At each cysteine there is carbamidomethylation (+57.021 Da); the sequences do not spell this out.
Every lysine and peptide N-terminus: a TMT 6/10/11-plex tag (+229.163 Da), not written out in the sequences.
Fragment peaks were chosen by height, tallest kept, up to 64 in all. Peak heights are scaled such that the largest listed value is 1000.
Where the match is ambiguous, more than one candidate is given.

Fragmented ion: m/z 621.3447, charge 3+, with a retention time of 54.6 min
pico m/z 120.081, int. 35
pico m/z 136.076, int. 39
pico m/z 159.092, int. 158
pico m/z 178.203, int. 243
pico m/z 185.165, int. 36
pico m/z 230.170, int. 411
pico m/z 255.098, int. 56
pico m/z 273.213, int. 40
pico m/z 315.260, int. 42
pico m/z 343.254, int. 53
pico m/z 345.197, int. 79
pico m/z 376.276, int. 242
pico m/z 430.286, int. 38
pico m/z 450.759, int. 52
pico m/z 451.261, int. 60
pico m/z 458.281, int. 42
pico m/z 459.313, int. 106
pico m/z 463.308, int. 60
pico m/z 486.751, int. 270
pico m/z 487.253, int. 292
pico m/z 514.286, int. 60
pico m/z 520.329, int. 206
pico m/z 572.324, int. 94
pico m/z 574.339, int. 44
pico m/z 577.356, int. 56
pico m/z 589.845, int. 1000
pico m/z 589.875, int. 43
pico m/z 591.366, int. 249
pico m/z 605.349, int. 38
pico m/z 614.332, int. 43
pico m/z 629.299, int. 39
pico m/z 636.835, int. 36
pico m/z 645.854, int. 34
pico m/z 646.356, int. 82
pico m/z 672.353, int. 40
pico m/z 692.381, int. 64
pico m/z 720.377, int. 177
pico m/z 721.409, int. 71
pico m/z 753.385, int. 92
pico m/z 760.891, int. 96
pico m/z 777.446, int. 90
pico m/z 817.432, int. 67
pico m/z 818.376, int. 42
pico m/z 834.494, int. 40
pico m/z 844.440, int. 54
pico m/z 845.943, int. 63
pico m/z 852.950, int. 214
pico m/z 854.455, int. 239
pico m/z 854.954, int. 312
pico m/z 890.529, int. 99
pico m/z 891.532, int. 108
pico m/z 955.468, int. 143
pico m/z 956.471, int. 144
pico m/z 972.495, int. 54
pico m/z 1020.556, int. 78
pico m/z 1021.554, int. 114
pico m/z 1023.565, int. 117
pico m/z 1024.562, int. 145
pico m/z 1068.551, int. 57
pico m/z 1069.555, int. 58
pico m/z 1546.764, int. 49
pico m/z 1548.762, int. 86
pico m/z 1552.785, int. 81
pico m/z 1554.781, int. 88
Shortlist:
* LGGDREDLWAGSK [almost certain]
Modifications: only the fixed ones
Precursor mass error: +1.2 ppm
Source protein: Melanoma inhibitory activity protein 2 (Mia2, Q91ZV0)
Position in protein: 72-84
Species: Mus musculus
Neutral mass: 1861.012 Da
Residues the ladder does not order: G2-D4, R5-D7
Ion assignments:
159.092  imm W
230.170  cleaved tag
315.260  a1
343.254  b1
376.276  y1
463.308  y2
486.751  b7^2
487.253  b7^2 isotope
520.329  y3
572.324  b4
574.339  y4-17
591.366  y4
645.854  y9^2
777.446  y5
890.529  y6
891.532  y6 isotope
955.468  b7-17
956.471  b7-17 isotope
972.495  b7
1068.551  b8-17
1069.555  b8-17 isotope

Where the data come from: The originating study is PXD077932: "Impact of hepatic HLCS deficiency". Sample source (organism): Mus musculus. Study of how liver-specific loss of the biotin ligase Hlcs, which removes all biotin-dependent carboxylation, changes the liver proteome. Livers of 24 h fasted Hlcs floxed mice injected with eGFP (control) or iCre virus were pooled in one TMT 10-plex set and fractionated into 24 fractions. Sample conditions: run type: fraction series; material: liver; genotype: Hlcs floxed; time: 24 h fasted; tmt mix: eGFP-injected control and iCre-injected Hlcs liver knockout; fraction: 4. Cleavage enzyme: trypsin. These are HCD spectra acquired on Orbitrap Fusion Lumos.